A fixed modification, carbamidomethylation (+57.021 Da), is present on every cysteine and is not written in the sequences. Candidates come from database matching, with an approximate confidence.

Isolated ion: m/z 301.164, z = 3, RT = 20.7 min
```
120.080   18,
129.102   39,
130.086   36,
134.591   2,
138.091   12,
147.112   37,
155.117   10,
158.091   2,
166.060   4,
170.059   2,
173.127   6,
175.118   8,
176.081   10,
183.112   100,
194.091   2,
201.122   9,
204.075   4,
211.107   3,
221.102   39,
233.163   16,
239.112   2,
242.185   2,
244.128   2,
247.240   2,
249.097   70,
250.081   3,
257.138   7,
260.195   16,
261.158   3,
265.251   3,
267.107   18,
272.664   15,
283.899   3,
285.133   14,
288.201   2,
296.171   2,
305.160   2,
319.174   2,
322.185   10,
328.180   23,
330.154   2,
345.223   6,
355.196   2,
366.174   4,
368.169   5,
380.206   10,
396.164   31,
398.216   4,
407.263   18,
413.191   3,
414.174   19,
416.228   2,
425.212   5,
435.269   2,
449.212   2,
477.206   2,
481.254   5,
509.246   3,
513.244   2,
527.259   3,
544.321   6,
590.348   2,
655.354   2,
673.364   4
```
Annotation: y1 +K 147.112, y2 +I 260.195, y3 +F 407.263, y4 +H 544.321, y4++ 272.664, y5 +E 673.364, y1-H2O 129.102, y1-NH3 130.086, y2-H2O 242.185, y5-H2O 655.354, y5-H2O++ 328.180, b2-H2O 211.107, b4-H2O 477.206, a2 201.122, internal VEH 366.174, internal EHF-H2O 396.164, internal HFI 398.216, internal EHF 414.174, internal VEHF 513.244, internal EHFI 527.259, immonium F 120.080
Putative peptide: EVEHFIK
Confidence: very high
Competing matches: n/a
Explained intensity: 42%
Bond coverage: 5 of 6
Protein match: Delta(7)-sterol 5(6)-desaturase ERG3 (ERG3, P32353)
Measured neutral mass: 900.470 Da
Residues the ladder does not order: E1-V2

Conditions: Source organism: Saccharomyces cerevisiae. Immunopurified OST complexes (Ost4-1D4 tag) digested by FASP with trypsin; for site occupancy, peptides deglycosylated with EndoH; C18 ZipTip desalting; nanoLC C18 on Q Exactive, HCD data-dependent MS/MS (400–2000 m/z for occupancy, 800–2000 m/z for glycoprofiling). Proteins were subjected to digestion with trypsin. Data were collected with HCD fragmentation on Q Exactive.